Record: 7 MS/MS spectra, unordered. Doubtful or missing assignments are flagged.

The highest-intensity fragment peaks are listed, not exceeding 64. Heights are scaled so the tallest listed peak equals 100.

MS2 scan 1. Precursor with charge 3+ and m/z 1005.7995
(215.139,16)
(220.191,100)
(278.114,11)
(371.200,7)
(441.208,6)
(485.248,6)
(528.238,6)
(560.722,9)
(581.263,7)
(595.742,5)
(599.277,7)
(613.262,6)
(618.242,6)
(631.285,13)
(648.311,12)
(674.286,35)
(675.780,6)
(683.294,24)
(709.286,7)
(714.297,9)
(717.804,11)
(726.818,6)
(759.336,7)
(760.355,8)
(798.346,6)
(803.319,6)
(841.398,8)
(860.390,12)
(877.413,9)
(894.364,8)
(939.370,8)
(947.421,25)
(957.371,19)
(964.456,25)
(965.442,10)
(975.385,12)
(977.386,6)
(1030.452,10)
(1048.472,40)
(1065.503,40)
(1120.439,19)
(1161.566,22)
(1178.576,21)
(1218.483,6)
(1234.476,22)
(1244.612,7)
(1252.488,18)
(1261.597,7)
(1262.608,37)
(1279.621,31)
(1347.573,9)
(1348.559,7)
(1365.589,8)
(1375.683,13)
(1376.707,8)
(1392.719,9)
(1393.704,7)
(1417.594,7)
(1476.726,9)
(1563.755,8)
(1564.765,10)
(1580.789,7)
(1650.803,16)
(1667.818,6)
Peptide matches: unknown

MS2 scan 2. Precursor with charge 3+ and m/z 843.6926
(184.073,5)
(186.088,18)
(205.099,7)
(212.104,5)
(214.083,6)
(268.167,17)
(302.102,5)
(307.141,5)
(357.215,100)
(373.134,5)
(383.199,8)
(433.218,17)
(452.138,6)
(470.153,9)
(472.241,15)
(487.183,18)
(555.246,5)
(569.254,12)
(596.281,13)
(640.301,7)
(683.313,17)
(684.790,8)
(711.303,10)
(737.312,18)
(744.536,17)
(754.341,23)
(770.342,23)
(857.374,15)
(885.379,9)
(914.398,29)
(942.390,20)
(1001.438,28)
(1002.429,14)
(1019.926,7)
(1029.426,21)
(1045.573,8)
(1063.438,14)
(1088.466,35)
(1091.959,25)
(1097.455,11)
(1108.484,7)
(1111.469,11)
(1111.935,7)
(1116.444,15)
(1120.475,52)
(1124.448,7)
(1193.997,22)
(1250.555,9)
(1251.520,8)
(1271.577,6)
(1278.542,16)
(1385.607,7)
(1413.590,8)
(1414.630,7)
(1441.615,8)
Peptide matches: {"AAFGGSGGRGS(fo)SSGGGYSSGSSSYGSGGR": "unlikely", "AAFGGSGGRGSS(fo)SGGGYSSGSSSYGSGGR": "unlikely", "AAFGGSGGRGSSS(fo)GGGYSSGSSSYGSGGR": "unlikely"}
Positional isomers that this scan does not fully resolve.
Annotated peaks (best match):
433.22	y5
596.28	y6 +Y
683.31	y7 +S
770.34	y8 +S
857.37	y9 +S
914.40	y10 +G
1001.44	y11 +S
1088.47	y12 +S
1251.52	y13 +Y
1019.93	y23 2+
1063.44	y24 2+ +S
1091.96	y25 2+ +G
1120.48	y26 2+ +G
1194.00	y27 2+ +F
1278.54	b16
1441.62	b17 +Y
1111.47	y26-H2O 2+
1002.43	b12-H2O
1111.94	b26-H2O 2+
1250.56	a16
205.10	int. FG

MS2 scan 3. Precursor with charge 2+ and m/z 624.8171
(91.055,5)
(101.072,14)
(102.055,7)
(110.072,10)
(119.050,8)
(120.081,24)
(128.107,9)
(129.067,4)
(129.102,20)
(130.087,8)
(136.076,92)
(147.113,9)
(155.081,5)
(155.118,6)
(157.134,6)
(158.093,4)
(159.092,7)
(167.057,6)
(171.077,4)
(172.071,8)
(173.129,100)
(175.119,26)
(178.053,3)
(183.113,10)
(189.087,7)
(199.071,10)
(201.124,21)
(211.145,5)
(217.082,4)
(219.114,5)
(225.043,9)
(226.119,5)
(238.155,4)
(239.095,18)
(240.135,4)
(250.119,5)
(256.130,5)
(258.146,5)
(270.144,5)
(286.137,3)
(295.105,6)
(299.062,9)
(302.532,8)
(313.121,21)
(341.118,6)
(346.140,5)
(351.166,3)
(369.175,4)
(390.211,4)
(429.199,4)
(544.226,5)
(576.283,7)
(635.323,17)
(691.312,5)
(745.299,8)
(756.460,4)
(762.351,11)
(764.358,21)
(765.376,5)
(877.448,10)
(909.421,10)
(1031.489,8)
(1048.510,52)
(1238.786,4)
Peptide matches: {"TVGNLESLMER": "confident"}
Formula: C51H89N15O19S
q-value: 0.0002
Annotated peaks:
175.12	y1 +R
635.32	y5
764.36	y6 +E
877.45	y7 +L
1048.51	y9 +GN
201.12	b2 +TV
258.15	b3 +G
158.09	y1-NH3
1031.49	y9-NH3
183.11	b2-H2O
240.14	b3-H2O
173.13	a2
102.06	immonium E

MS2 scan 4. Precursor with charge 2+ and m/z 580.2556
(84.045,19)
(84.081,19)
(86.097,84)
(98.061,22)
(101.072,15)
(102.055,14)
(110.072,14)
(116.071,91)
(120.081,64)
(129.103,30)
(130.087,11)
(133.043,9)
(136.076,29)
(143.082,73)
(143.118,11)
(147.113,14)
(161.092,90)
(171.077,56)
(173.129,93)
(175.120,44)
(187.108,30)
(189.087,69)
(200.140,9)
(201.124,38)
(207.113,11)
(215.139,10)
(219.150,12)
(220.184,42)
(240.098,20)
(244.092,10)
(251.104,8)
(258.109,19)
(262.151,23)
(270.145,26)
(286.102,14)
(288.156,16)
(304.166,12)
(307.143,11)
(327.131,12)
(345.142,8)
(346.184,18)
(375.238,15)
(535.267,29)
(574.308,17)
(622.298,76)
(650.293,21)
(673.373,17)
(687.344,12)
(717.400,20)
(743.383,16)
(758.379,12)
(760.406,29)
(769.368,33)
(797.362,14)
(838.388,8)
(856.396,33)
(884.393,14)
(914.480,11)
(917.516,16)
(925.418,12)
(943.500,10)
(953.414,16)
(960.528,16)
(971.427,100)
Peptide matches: {"STSSFS(fo)C(cam)LSR": "possible", "STS(fo)SFSC(cam)LSR": "unlikely", "STSS(fo)FSC(cam)LSR": "unlikely"}
Positional isomers that this scan does not fully resolve.
Annotated peaks (best match):
175.12	y1 +R
262.15	y2 +S
375.24	y3 +L
535.27	y4 +C(cam)
650.29	y5 +S(fo)
797.36	y6 +F
884.39	y7 +S
971.43	y8 +S
189.09	b2 +ST
953.41	y8-H2O
171.08	b2-H2O
258.11	b3-H2O
345.14	b4-H2O
161.09	a2
86.10	immonium L/I
120.08	immonium F
133.04	immonium C(cam)

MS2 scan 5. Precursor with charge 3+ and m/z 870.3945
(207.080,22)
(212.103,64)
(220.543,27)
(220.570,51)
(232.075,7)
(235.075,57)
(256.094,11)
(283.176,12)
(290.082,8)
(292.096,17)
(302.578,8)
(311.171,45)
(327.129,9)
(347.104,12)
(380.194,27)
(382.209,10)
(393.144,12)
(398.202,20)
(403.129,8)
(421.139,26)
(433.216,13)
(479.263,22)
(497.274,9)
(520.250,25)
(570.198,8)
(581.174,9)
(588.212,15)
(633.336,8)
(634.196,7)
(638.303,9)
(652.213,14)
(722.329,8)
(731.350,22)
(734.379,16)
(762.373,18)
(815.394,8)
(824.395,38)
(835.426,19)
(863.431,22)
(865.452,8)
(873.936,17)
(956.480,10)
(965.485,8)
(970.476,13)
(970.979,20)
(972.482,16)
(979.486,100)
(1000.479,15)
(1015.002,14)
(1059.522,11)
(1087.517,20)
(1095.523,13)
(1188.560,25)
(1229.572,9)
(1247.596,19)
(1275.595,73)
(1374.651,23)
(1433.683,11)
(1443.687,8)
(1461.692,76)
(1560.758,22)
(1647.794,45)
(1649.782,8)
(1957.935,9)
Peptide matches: {"M(ox)SGEC(cam)APNVSVSVSTS(fo)HTTISGGGSR": "possible", "M(ox)SGEC(cam)APNVSVSVST(fo)SHTTISGGGSR": "unlikely", "M(ox)SGEC(cam)APNVSVSVSTSHT(fo)TISGGGSR": "unlikely", "M(ox)SGEC(cam)APNVSVSVSTSHTT(fo)ISGGGSR": "unlikely"}
Positional isomers that this scan does not fully resolve.
Annotated peaks (best match):
433.22	y5
520.25	y6 +S
633.34	y7 +I
734.38	y8 +T
835.43	y9 +T
972.48	y10 +H
1087.52	y11 +S(fo)
1188.56	y12 +T
1275.60	y13 +S
638.30	y13 2+
1374.65	y14 +V
1461.69	y15 +S
731.35	y15 2+
1560.76	y16 +V
1647.79	y17 +S
824.40	y17 2+
873.94	y18 2+ +V
1957.94	y20 +PN
979.49	y20 2+
1015.00	y21 2+ +A
235.08	b2 +M(ox)S
292.10	b3 +G
421.14	b4 +E
581.17	b5 +C(cam)
652.21	b6 +A
1443.69	y15-H2O
815.39	y17-H2O 2+
970.48	y20-H2O 2+
970.98	y20-NH3 2+
403.13	b4-H2O
588.21	b6-CH4SO
634.20	b6-H2O
207.08	a2
393.14	a4
212.10	int. PN
232.08	int. C(cam)A
290.08	int. EC(cam)
311.17	int. PNV
347.10	int. GEC(cam)
382.21	int. APNV
398.20	int. PNVS
497.27	int. PNVSV

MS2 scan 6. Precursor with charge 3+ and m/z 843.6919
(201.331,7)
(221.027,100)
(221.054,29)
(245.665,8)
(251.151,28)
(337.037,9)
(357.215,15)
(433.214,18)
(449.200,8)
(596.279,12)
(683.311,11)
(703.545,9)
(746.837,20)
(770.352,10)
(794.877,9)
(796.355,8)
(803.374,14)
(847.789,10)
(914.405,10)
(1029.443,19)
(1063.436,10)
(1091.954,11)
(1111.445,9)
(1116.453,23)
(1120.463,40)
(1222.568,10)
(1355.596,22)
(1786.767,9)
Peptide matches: {"AAFGGSGGRGSSSGGGYSS(fo)GSSSYGSGGR": "unlikely", "AAFGGSGGRGSSSGGGYS(fo)SGSSSYGSGGR": "unlikely"}
Positional isomers that this scan does not fully resolve.
Annotated peaks (best match):
433.21	y5
596.28	y6 +Y
683.31	y7 +S
770.35	y8 +S
914.41	y10 +GS
1029.44	y11 +S(fo)
1116.45	y12 +S
1063.44	y24 2+
1091.95	y25 2+ +G
1120.46	y26 2+ +G
1111.45	y26-H2O 2+

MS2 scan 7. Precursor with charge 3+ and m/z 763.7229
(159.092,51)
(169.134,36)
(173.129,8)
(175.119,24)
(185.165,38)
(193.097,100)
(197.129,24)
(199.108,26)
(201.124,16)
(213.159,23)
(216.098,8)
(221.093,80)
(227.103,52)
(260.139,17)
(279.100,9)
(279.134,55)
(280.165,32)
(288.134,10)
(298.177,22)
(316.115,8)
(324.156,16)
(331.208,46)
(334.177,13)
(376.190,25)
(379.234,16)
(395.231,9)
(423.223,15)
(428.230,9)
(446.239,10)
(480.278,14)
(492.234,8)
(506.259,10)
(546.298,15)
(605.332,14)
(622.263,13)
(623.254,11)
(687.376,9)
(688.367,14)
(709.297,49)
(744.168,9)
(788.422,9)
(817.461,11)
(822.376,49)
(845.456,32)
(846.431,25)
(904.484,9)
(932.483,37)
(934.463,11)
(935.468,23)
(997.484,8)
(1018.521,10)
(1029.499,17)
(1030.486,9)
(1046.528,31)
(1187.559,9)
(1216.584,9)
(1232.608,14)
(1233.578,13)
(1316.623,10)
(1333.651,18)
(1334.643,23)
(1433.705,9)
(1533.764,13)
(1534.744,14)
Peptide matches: {"GYLPEPVTVTWNSGT(fo)LTNGVR": "possible", "GYLPEPVTVTWNSGTLT(fo)NGVR": "unlikely"}
Positional isomers that this scan does not fully resolve.
Annotated peaks (best match):
175.12	y1 +R
331.21	y3 +GV
546.30	y5 +TN
788.42	y7 +T(fo)L
845.46	y8 +G
423.22	y8 2+
932.48	y9 +S
1046.53	y10 +N
1232.61	y11 +W
1333.65	y12 +T
1533.76	y14 +TV
221.09	b2 +GY
334.18	b3 +L
428.23	y4-NH3
1029.50	y10-NH3
1316.62	y12-NH3
193.10	a2
280.17	int. PVT-H2O
298.18	int. PVT
324.16	int. PEP
159.09	immonium W
1334.64	y12 iso1

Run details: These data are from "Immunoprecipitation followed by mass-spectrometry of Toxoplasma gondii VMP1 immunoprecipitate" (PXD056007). Origin (species): Toxoplasma gondii RH. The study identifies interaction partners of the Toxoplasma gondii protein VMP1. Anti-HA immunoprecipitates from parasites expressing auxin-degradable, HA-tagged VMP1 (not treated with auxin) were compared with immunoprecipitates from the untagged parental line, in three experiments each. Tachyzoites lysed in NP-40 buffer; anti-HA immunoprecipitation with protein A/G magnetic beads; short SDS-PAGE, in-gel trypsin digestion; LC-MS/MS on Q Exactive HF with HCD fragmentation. Sample conditions: strain: RH TIR1; material: tachyzoites grown in human foreskin fibroblasts; genotype: VMP1 auxin-inducible degron, HA-tagged; treatment: no auxin (IAA); time: 48 h post-infection; extract: anti-HA immunoprecipitate. The proteins were cleaved with trypsin. The peptide ions were fragmented by HCD; the mass spectrometer was Q Exactive HF.